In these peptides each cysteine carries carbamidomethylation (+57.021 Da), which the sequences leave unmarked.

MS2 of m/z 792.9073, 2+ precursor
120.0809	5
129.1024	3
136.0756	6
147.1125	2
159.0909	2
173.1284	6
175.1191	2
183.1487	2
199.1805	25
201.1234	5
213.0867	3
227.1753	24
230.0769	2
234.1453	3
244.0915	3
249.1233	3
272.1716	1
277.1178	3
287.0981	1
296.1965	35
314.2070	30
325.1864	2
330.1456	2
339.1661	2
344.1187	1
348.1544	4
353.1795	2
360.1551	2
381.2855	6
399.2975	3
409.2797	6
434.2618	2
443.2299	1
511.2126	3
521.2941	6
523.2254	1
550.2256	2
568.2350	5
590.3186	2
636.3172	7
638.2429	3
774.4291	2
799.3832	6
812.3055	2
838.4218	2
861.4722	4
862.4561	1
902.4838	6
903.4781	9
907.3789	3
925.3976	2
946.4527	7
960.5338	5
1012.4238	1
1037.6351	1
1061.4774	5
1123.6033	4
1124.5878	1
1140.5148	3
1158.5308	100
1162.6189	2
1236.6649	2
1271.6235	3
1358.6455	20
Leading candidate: LLSLPDFYDSSISK
Probability correct: 0.99
Modified residues: none
Molecular formula: C73H113N15O24
Precursor error: -5.2 ppm
Share of listed intensity explained: 76%
Cleavages seen: 11 of 13
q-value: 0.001
Neutral mass: 1583.800 Da
Peak annotations:
* 147.1125 = y1
* 234.1453 = y2
* 434.2618 = y4
* 521.2941 = y5
* 636.3172 = y6
* 799.3832 = y7
* 946.4527 = y8
* 1061.4774 = y9
* 1158.5308 = y10
* 1271.6235 = y11
* 1358.6455 = y12
* 227.1753 = b2
* 314.2070 = b3
* 129.1024 = y1-H2O
* 1140.5148 = y10-H2O
* 296.1965 = b3-H2O
* 409.2797 = b4-H2O
* 199.1805 = a2
* 173.1284 = LS-CO internal
* 201.1234 = LS internal
* 213.0867 = PD internal
* 360.1551 = PDF internal
* 638.2429 = PDFYD internal
* 120.0809 = imm F
* 136.0756 = imm Y

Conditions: The material is from Arabidopsis thaliana. Conditions of this sample: strain: Col-0; material: root; treatment: biotin 150 µM, 1 h; extract: streptavidin pull-down of biotinylated proteins. The sample was digested using trypsin. The mass spectrometer used for acquisition was Q Exactive HF. Processing: isotope clusters collapsed and converted to charge 1; other peaks left as measured.